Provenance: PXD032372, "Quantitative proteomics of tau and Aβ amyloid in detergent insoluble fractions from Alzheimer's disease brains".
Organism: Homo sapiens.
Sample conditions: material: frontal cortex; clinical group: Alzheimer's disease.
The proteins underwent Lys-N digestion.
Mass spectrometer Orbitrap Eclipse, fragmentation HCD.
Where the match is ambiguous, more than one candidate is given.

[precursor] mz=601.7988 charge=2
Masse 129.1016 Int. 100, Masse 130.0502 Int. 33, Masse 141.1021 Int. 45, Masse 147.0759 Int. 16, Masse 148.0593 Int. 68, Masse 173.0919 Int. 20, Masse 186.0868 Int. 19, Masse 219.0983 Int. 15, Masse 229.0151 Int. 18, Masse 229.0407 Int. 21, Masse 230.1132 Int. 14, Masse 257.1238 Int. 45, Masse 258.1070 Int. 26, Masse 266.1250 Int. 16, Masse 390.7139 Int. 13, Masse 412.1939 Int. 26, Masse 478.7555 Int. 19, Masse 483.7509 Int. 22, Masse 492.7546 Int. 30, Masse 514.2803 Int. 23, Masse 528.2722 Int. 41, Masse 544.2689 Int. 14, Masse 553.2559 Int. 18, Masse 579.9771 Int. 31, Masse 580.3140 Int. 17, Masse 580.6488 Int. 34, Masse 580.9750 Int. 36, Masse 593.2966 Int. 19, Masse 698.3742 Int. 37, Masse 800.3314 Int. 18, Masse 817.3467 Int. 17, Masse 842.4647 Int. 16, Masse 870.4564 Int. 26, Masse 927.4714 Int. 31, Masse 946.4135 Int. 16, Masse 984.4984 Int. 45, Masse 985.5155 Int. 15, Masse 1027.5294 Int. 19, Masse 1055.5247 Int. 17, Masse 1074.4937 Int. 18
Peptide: KRMGPGATAGGAE, probability 0.99
Modified residues: none
Explained intensity: 47%
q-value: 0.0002
Taxon: Homo sapiens
Residues the ladder does not order: R2-A7, T8-A9
Peak labels: 148.0593 -> y1 +E, 219.0983 -> y2 +A, 1074.4937 -> y12, 698.3742 -> b7, 870.4564 -> b9 +TA, 927.4714 -> b10 +G, 984.4984 -> b11 +G, 492.7546 -> b11(2+), 1055.5247 -> b12 +A, 528.2722 -> b12(2+), 130.0502 -> y1-H2O, 258.1070 -> y3-H2O, 483.7509 -> b11-H2O(2+), 842.4647 -> a9, 186.0868 -> internal AGG, 230.1132 -> internal GAT, 257.1238 -> internal AGGA